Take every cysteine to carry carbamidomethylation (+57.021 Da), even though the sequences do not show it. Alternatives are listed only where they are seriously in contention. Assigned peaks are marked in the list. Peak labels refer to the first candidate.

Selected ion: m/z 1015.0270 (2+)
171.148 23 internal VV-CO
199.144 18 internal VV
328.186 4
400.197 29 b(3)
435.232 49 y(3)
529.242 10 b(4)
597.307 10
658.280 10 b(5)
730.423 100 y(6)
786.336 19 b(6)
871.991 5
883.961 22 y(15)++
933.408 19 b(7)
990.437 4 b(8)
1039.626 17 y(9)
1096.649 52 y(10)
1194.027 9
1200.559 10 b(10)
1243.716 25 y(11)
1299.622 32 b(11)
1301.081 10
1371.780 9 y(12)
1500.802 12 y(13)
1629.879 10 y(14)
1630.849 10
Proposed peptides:
  VYHEEQFGPLVPVVPYR [95%]
Modifications: none; Elemental formula: C97H141N23O25; Theoretical neutral mass: 2028.0469 Da; Error: -3.7 ppm; Intensity explained: 91%; Bond coverage: 10 of 16; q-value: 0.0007; Protein's organism: Pseudomonas putida; Order taken from the database: V1-Y2, P9-L10, P12-V14, P15-R17

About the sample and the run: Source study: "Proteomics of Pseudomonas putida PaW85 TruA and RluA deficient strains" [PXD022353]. Species: Pseudomonas putida KT2440. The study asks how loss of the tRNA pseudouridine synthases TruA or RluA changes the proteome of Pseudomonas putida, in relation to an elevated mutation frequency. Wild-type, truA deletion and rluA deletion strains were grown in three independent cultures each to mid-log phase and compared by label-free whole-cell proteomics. The sample: strain: PaW85 (KT2440 isogenic); material: whole cells; genotype: rluA deletion; medium: M9 glucose + casamino acids; time: mid-log phase. The enzyme used for digestion was trypsin. Instrument: LTQ Orbitrap XL.